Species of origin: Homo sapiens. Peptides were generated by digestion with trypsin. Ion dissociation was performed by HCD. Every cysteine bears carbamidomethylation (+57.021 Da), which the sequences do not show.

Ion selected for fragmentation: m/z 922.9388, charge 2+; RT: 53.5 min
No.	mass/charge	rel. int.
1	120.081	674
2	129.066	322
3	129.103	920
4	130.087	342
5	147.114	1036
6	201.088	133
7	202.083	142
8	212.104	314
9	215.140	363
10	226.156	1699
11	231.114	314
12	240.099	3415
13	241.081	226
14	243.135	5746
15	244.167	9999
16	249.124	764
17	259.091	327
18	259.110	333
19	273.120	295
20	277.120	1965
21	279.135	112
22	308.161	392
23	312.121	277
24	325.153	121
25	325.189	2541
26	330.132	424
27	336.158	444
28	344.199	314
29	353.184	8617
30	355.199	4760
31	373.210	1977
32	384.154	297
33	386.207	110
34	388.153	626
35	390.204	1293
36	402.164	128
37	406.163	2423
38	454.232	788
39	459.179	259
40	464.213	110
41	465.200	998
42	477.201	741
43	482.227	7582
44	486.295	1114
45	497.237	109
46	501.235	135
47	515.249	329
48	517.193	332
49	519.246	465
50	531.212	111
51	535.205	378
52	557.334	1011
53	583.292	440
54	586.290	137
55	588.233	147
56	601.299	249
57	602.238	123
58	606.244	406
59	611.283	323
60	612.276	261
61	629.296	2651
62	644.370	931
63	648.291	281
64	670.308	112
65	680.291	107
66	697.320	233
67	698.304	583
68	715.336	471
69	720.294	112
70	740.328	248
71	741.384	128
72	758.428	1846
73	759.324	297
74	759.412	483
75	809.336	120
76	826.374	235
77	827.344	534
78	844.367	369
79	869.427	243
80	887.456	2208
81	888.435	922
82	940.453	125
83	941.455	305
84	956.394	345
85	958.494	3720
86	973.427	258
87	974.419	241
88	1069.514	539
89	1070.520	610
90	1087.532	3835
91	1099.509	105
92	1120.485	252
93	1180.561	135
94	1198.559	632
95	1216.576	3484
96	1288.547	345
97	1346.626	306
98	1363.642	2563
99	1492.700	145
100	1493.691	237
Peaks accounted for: imm F = 120.081, y1-H2O = 129.103, y1-NH3 = 130.087, y1 = 147.114, EA internal = 201.088, NS internal = 202.083, a2 = 212.104, LE-CO internal = 215.140, y2-H2O = 226.156, b2 = 240.099, EE-H2O internal = 241.081, LE internal = 243.135, y2 = 244.167, EF-CO internal = 249.124, EE internal = 259.091, EF-H2O internal = 259.110, NSA internal = 273.120, EF internal = 277.120, EEA-H2O internal = 312.121, a3 = 325.189, EEA internal = 330.132, b3-NH3 = 336.158, b3 = 353.184, y3-H2O = 355.199, y3 = 373.210, NSAL internal = 386.207, EFE-H2O internal = 388.153, LEF internal = 390.204, AENS internal = 402.164, EFE internal = 406.163, a4 = 454.232, b4-H2O = 464.213, b4-NH3 = 465.200, FEEA internal = 477.201, b4 = 482.227, y4 = 486.295, LEFE internal = 519.246, EFEE internal = 535.205, y5 = 557.334, a5 = 601.299, b5-H2O = 611.283, b5-NH3 = 612.276, b5 = 629.296, y6 = 644.370, b6-H2O = 740.328, y7-NH3 = 741.384, y8 = 887.456, y9-NH3 = 941.455, y9 = 958.494, y10-H2O = 1069.514, y10-H2O 13C = 1070.520, y10 = 1087.532, y11-H2O = 1198.559, y11 = 1216.576, b11 = 1288.547, y12-NH3 = 1346.626, y12 = 1363.642, y13 = 1492.700, y13 13C = 1493.691
Rank 1: (-17.03)-QQLEFEEAENSALEPK
Chance of being right: 99%
PTMs: cyclisation to pyroglutamate on the N-terminus | Calculated mass: 1843.8476 Da | Cleavages seen: 13 of 15 | Protein: Disintegrin and metalloproteinase domain-containing protein 21 (ADAM21, Q9UKJ8) | Position in protein: 183-198 | Taxon: Homo sapiens | Measured neutral mass: 1843.863 Da | Order not fixed by the main ion series: Q1-Q2, E9-N10